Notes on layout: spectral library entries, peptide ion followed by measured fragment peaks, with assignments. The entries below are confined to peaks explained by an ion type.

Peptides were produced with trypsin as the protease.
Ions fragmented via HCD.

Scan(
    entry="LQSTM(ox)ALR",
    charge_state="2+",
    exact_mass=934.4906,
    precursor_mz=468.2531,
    peaks=[(74.061, 13, "imm(T)"), (84.045, 7, "imm(Q-NH3)"), (86.097, 100, "imm(L/I)"), (101.072, 3, "imm(Q)"), (104.054, 3, "imm(M)"), (112.088, 3, "imm(R-NH3)"), (158.093, 4, "y1-NH3"), (175.120, 21, "y1"), (198.089, 1, "int. QS-H2O"), (216.099, 1, "int. QS"), (225.124, 5, "b2-NH3"), (242.150, 6, "b2"), (271.179, 1, "y2-NH3"), (288.204, 2, "y2"), (359.240, 3, "y3"), (442.279, 2, "y4-CH4SO"), (543.326, 2, "y5-CH4SO"), (630.359, 14, "y6-CH4SO"), (694.359, 3, "y6")]
)
ID confidence: strong, 95%